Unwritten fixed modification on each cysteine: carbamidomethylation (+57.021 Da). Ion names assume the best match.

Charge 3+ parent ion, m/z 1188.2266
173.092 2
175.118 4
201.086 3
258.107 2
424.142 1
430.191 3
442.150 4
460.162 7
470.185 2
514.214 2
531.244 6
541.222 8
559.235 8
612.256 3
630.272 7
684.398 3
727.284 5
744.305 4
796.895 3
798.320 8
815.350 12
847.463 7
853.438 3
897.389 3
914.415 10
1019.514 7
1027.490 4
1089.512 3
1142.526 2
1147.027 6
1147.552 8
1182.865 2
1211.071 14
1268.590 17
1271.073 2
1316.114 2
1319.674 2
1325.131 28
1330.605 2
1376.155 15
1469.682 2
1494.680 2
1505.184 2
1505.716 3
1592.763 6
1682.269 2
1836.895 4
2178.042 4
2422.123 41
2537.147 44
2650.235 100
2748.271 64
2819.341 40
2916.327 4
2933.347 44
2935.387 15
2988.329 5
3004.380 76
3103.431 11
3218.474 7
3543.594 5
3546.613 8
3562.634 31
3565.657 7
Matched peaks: no ion series assigned
Peptide matches: unknown
Observed mass: 3561.658 Da

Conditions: Species in the dataset: Homo sapiens and Mus musculus. The sample: method: HCD, Orbitrap MS/MS peak list (MaxQuant). The proteins were cleaved with trypsin. Fragment peaks have been charge-reduced to 1+ wherever their charge could be determined.